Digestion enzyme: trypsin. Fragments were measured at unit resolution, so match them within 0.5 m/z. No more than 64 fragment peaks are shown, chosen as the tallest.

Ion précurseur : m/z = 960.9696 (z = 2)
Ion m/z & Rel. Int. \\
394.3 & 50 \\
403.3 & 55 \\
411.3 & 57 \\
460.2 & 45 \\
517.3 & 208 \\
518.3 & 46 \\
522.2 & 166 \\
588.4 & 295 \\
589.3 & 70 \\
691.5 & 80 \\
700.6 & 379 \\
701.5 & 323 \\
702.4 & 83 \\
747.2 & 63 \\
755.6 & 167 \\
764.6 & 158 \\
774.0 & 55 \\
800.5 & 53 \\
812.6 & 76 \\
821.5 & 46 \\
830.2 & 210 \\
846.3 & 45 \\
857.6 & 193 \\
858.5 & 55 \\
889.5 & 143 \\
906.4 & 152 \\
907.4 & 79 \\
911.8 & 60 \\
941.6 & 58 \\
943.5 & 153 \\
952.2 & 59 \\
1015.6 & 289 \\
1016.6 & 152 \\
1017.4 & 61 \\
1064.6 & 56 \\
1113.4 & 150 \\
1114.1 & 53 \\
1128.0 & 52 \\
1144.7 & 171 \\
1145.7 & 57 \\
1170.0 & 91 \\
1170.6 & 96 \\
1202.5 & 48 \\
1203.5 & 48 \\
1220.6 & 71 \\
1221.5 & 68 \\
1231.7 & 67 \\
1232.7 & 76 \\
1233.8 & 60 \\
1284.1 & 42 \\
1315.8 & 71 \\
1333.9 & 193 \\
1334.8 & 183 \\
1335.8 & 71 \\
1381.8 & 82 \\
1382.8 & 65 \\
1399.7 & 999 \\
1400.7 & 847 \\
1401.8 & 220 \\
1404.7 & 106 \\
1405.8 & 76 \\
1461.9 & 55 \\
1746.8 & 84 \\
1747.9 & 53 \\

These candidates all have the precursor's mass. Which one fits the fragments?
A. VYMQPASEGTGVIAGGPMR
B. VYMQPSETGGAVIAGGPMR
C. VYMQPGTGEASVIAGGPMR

A, VYMQPASEGTGVIAGGPMR.

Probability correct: 0.99
Assignments: 403.3 -> y(3)+, 460.2 -> y(4)+, 517.3 -> y(5)+, 588.4 -> y(6)+, 800.5 -> y(8)+, 857.6 -> y(9)+, 1015.6 -> y(11)+, 1144.7 -> y(12)+, 1231.7 -> y(13)+, 1399.7 -> y(15)+, 700.6 -> y(15)++, 764.6 -> y(16)++, 830.2 -> y(17)++, 394.3 -> b(3)+, 522.2 -> b(4)+, 906.4 -> b(8)+, 1064.6 -> b(10)+, 1220.6 -> b(12)+, 1333.9 -> b(13)+, 1404.7 -> b(14)+, 1461.9 -> b(15)+, 1746.8 -> b(18)+, 941.6 -> y(10)-NH3+, 1381.8 -> y(15)-H2O+, 691.5 -> y(15)-H2O++, 755.6 -> y(16)-H2O++, 889.5 -> b(8)-NH3+, 1202.5 -> b(12)-H2O+, 1203.5 -> b(12)-NH3+, 1315.8 -> b(13)-H2O+, 952.2 -> p-H2O++, 518.3 -> y(5)+ M+1, 589.3 -> y(6)+ M+1, 858.5 -> y(9)+ M+1, 907.4 -> b(8)+ M+1, 1016.6 -> y(11)+ M+1, 1145.7 -> y(12)+ M+1, 1221.5 -> b(12)+ M+1, 1334.8 -> b(13)+ M+1, 1400.7 -> y(15)+ M+1, 1405.8 -> b(14)+ M+1, 1747.9 -> b(18)+ M+1